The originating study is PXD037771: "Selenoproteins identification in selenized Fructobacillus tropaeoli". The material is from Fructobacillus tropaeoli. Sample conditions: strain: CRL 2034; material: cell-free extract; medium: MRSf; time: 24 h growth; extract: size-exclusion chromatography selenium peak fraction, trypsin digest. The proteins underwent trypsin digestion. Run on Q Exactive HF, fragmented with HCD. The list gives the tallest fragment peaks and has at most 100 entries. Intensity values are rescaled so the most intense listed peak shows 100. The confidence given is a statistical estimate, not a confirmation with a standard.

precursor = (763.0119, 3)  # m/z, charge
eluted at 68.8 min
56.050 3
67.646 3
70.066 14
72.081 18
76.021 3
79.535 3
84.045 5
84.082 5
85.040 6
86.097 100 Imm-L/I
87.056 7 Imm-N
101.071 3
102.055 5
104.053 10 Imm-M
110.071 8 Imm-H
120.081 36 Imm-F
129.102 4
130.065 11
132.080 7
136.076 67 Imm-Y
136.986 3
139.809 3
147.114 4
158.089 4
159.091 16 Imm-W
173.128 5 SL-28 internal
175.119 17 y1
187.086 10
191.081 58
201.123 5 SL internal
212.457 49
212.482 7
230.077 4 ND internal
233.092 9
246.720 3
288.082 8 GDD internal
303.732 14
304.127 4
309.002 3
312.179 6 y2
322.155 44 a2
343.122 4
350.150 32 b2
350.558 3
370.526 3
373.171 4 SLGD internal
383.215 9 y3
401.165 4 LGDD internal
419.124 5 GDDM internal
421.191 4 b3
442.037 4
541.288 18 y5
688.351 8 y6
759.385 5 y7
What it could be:
- YWASLGDDMFINDAFGTAHR [0.90]
Modifications: none; Calculated mass: 2286.0164 Da; Error: -1.1 ppm; Bond coverage: 8 of 19; Protein match: Phosphoglycerate kinase (pgk, A0A3F3H4C0); Location: 142-161; Order not fixed by the main ion series: Y1-W2, S4-D13, G16-T17